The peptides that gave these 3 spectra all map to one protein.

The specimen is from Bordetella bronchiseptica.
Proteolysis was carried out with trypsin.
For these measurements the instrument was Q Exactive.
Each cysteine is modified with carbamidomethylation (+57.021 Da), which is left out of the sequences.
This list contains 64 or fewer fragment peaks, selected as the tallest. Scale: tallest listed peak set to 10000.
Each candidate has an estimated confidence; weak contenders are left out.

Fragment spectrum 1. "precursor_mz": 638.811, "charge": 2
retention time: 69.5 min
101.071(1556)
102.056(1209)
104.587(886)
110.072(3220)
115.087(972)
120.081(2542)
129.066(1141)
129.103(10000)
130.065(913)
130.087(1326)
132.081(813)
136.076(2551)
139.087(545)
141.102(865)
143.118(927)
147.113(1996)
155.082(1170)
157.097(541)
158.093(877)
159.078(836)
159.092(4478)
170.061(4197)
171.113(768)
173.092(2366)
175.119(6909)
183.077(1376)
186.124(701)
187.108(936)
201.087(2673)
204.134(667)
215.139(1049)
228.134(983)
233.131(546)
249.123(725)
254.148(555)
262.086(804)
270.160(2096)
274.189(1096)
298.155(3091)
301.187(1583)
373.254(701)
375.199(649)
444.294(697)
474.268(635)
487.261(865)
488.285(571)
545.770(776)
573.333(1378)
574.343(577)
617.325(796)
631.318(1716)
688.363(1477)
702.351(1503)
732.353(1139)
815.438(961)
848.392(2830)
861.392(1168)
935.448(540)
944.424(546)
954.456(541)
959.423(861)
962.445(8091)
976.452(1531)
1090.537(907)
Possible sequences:
#1 WKTEDELAER: 99%
Fragment matches: [(102.06, "imm(E)"), (158.09, "y1-17"), (159.09, "imm(W)"), (175.12, "y1"), (298.16, "b2-17"), (375.20, "y3"), (488.29, "y4"), (545.77, "y9^2"), (617.33, "y5"), (732.35, "y6"), (861.39, "y7"), (944.42, "y8-18"), (962.45, "y8"), (1090.54, "y9")]
Likely interfering peptide: EAVQCDEAVVR (2+, m/z 638.30): b2 201.09, y2 274.19, y3 373.25, y4 444.29, y5 573.33, y6 688.36, y7 848.39, y8 976.45

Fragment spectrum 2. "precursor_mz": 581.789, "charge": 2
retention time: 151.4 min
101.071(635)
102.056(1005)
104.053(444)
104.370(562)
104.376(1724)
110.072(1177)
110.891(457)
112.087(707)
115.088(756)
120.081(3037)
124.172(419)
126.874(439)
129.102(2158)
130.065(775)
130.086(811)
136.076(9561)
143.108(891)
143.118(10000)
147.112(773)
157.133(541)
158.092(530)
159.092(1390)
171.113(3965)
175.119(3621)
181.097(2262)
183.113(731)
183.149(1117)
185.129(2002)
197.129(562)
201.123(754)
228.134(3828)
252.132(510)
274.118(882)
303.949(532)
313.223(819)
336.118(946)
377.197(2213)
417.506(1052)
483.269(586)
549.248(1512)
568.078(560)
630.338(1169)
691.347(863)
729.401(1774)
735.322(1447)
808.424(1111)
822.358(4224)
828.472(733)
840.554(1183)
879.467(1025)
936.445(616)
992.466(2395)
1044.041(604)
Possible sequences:
#1 AVGLSWGDAMR: 99%
Fragment matches: [(104.05, "imm(M)"), (112.09, "imm(R-17)"), (143.12, "a2"), (158.09, "y1-17"), (159.09, "imm(W)"), (171.11, "b2"), (175.12, "y1"), (183.11, "int(LS-18)"), (201.12, "int(LS)"), (228.13, "b3"), (274.12, "int(SW)"), (377.20, "y3"), (549.25, "y5"), (735.32, "y6"), (822.36, "y7"), (992.47, "y9")]

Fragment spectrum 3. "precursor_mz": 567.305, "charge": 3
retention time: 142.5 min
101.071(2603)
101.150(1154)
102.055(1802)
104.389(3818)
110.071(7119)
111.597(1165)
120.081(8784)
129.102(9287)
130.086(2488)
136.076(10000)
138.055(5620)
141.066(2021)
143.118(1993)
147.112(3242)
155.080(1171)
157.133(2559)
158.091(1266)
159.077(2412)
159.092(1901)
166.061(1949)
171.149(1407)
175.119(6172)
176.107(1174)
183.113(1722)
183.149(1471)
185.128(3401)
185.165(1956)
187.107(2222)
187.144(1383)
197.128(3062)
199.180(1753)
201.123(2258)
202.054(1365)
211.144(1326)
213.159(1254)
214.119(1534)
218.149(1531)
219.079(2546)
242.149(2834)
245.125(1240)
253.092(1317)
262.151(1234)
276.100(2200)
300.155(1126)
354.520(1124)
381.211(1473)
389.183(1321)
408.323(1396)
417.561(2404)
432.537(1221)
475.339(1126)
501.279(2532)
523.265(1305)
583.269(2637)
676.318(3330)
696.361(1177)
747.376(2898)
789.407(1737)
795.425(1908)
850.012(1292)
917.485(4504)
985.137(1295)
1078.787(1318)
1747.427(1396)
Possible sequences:
#1 QLAQHDIVVLSDYAK: 98%
Fragment matches: [(101.07, "a1"), (110.07, "imm(H)"), (129.10, "y1-18"), (130.09, "y1-17"), (136.08, "imm(Y)"), (147.11, "y1"), (201.12, "y2-17"), (218.15, "y2"), (242.15, "b2"), (381.21, "y3"), (583.27, "y5"), (696.36, "y6"), (795.43, "y7")]
Likely interfering peptide: AM(+15.99)GLAIDWSR (2+, m/z 568.28): y1 175.12, b2 219.08, y2 262.15, b3 276.10, b4 389.18, y6 747.38, y8 917.49

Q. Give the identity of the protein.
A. D-beta-D-heptose 7-phosphate kinase (rfaE, Q7WGU8).

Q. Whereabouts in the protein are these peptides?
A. QLAQHDIVVLSDYAK (141-155), WKTEDELAER (207-216), AVGLSWGDAMR (275-285).

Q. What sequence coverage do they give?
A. 12% (36 of 313 residues).